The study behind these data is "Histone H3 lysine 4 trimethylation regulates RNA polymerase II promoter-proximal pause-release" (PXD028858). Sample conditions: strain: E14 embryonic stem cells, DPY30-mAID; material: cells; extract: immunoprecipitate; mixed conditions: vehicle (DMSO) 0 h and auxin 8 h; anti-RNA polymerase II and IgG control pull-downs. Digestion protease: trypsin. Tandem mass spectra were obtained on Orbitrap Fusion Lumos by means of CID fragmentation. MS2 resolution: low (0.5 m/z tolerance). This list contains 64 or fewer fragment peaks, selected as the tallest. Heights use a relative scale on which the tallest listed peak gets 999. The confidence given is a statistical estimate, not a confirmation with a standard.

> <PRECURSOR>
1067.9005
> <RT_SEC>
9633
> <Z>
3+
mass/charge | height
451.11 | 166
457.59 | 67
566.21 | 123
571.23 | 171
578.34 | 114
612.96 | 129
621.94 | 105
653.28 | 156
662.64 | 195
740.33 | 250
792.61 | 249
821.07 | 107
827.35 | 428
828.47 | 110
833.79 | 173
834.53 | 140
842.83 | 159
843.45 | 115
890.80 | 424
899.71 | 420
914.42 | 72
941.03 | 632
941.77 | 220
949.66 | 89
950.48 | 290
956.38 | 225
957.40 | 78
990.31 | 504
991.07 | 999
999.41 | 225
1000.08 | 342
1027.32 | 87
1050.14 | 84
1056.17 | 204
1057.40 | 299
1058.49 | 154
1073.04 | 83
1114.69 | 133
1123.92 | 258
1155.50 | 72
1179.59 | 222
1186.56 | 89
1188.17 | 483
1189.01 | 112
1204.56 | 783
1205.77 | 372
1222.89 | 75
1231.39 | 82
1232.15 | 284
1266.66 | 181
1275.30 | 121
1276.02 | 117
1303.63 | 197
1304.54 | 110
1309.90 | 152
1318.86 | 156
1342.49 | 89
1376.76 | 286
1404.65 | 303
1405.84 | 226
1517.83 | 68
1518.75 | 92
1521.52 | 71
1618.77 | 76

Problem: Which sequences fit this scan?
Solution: [+304.2071]-EHPFVLQSVGGQTLTVFTESSSDK[+304.2071] (99%)

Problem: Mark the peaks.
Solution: y_1+ 451.11, b_5++ 457.59, y_2+ 566.21, b_2+ 571.23, b_7++ 578.34, b_8++ 621.94, y_3+ 653.28, y_4+ 740.33, b_12++ 792.61, y_5+ 827.35, y_5+ iso1 828.47, b_13++ 842.83, b_14++ 899.71, b_5+ 914.42, b_15-H2O++ 941.03, b_15++ 950.48, y_6+ 956.38, y_6+ iso1 957.40, b_16++ 999.41, y_7+ 1057.40, y_7+ iso1 1058.49, b_17++ 1073.04, b_18-H2O++ 1114.69, b_18++ 1123.92, b_7+ 1155.50, b_19-NH3++ or b_19-H2O++ 1179.59, y_8-H2O+ 1186.56, b_19++ 1188.17, y_8+ 1204.56, b_21++ 1275.30, y_9+ 1303.63, y_9+ iso1 1304.54, b_22++ 1318.86, y_10+ 1404.65, y_10+ iso1 1405.84, y_11+ 1517.83, y_12+ 1618.77

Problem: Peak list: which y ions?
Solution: y1, y2, y3, y4, y5, y6, y7, y8, y9, y10, y11 and y12.

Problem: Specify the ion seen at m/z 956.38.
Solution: m/z 956.38 is due to y_6+, that is, the last 6 residues (ESSSDK), charge 1+.

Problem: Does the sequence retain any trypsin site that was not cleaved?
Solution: No missed cleavages.